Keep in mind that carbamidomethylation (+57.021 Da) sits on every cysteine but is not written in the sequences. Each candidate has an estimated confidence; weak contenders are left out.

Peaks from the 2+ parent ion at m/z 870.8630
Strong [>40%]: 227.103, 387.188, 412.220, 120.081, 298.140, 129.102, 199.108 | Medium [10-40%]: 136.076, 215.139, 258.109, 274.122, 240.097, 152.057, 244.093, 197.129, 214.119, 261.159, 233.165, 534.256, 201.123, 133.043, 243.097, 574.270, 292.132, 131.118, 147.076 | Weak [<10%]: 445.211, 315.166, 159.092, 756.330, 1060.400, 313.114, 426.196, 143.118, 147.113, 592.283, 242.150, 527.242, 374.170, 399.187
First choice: LCGGDDDAAGQFFPEAA
How sure: 85%
Mods: only the fixed ones; Molecular formula: C74H105N19O28S; Calculated mass: 1739.7097 Da; Mass error: +1.0 ppm; Backbone bonds with an ion: 4 of 16; Peptide ends: one end was not made by the enzyme; Order not shown by the fragments: L1-C2, G3-Q11, P14-A17
Ion assignments:
mz,ion
387.188,y4
120.081,imm(F)
298.140,int(PEA)
258.109,int(DAA)
274.122,b2
534.256,y5
133.043,imm(C(cam))
445.211,int(FPEA)
1060.400,b11
374.170,int(FPE)

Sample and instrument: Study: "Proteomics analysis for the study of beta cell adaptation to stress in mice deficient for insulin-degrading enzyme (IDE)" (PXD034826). Organism of origin: Mus musculus. The sample: strain: NOD; material: pancreatic islets. Digestion was done with trypsin. Instrument = timsTOF. These are deconvoluted peaks, so an ion of higher charge, the precursor included, can appear at its 1+ m/z.